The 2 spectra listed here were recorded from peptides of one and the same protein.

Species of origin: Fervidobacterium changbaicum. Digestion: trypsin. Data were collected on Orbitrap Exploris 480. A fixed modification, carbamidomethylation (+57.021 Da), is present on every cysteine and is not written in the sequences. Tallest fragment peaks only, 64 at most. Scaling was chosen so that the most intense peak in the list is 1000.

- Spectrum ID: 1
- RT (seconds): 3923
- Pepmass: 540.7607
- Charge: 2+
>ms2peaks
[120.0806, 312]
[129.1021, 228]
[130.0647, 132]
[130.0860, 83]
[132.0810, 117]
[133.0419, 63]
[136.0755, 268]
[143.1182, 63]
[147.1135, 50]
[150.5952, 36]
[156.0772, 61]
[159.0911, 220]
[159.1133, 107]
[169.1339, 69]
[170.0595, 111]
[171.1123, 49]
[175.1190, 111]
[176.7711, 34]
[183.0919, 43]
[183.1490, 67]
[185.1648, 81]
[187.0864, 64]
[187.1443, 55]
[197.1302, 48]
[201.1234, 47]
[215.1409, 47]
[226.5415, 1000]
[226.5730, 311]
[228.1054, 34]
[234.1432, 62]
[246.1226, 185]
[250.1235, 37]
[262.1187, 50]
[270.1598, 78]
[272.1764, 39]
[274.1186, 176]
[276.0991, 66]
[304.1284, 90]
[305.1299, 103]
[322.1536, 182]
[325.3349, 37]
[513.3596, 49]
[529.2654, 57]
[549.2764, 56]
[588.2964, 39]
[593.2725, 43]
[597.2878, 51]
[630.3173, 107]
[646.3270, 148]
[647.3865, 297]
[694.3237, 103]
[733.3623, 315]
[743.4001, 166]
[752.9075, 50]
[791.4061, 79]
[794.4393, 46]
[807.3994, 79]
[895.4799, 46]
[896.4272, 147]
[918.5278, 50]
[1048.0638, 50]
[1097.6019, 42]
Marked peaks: 175.1190 y(1) +R; 322.1536 y(2) +M[Oxidation]; 593.2725 y(5) +EAA; 694.3237 y(6) +T; 807.3994 y(7) +L; 274.1186 b(2) +SW; 305.1299 y(2)-NH3; 630.3173 y(6)-CH4SO; 743.4001 y(7)-CH4SO; 246.1226 a(2); 159.0911 W immonium
Candidate sequences:
#1 SWLTEAAM[Oxidation]R (99%)

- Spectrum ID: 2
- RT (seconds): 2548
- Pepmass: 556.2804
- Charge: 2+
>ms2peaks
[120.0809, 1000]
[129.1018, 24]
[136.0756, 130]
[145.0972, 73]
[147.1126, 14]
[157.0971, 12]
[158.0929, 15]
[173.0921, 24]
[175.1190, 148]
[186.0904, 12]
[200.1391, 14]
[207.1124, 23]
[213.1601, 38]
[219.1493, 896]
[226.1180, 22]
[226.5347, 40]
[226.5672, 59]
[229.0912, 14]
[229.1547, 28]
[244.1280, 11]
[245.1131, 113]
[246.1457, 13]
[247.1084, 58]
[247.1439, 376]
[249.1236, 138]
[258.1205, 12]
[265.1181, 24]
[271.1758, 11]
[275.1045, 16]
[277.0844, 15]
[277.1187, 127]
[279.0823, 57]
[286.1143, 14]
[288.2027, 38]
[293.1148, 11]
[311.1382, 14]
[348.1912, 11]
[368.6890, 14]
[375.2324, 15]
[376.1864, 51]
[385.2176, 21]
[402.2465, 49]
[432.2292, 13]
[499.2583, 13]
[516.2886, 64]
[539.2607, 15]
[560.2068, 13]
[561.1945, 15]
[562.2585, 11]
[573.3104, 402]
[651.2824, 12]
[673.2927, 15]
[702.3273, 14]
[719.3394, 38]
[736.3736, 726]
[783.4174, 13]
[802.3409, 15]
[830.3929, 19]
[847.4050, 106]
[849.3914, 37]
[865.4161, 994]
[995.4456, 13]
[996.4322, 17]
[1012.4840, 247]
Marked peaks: 175.1190 y(1) +R; 288.2027 y(2) +I; 402.2465 y(3) +N; 516.2886 y(4) +N; 573.3104 y(5) +G; 736.3736 y(6) +Y; 368.6890 y(6)++; 865.4161 y(7) +E; 1012.4840 y(8) +F; 247.1439 b(2) +VF; 376.1864 b(3) +E; 158.0929 y(1)-NH3; 271.1758 y(2)-NH3; 385.2176 y(3)-NH3; 499.2583 y(4)-NH3; 847.4050 y(7)-H2O; 219.1493 a(2); 348.1912 a(3); 229.0912 int NN; 249.1236 int FE-CO; 265.1181 int EY-CO; 275.1045 int EY-H2O; 277.1187 int FE; 286.1143 int GNN; 293.1148 int EY; 120.0809 F immonium; 136.0756 Y immonium
Candidate sequences:
#1 VFEYGNNIR (99%)

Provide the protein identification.
Urocanate hydratase (hutU, A0ABX5QSJ1).

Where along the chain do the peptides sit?
SWLTEAAMR (17-25), VFEYGNNIR (313-321).

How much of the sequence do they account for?
18 of 554 amino acid residues (3%).